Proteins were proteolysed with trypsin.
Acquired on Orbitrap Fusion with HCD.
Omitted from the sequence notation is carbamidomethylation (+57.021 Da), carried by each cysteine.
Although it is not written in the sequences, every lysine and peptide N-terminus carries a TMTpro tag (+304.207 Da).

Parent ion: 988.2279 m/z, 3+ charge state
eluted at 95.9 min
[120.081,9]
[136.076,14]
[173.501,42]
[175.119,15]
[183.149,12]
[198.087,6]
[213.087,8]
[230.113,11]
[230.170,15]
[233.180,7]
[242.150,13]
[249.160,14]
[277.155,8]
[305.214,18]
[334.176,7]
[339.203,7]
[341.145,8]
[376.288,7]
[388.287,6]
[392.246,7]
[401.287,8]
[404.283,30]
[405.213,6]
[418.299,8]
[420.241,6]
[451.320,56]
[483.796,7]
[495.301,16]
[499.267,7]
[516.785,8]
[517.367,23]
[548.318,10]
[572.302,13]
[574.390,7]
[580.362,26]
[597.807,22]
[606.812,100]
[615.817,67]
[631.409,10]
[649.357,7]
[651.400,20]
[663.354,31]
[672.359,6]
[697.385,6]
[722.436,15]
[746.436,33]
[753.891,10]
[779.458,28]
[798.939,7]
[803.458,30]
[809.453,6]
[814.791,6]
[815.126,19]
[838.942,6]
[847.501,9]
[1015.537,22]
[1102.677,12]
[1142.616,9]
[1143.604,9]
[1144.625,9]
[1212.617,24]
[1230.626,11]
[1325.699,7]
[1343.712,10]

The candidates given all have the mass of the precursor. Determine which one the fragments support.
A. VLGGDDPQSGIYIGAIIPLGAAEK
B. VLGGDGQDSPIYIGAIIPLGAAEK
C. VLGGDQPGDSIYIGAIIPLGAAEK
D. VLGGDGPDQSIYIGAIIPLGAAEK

Answer: D
Matched ions (b and y): 14 for A, 15 for B, 15 for C and 17 for D.

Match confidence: 99%
Ions assigned:
451.320	y1
580.362	y2
651.400	y3
722.436	y4
779.458	y5
495.301	y7(2+)
1102.677	y8
404.283	b1
517.367	b2
574.390	b3
631.409	b4
746.436	b5
803.458	b6
1015.537	b8
1143.604	b9
1230.626	b10
1343.712	b11
1212.617	b10-H2O
1325.699	b11-H2O
376.288	a1
213.087	PD internal
242.150	IGA internal
249.160	IY-CO internal
277.155	IY internal
334.176	YIG internal
339.203	PLGA internal
341.145	PDQ internal
405.213	YIGA internal
136.076	imm Y
305.214	cleaved tag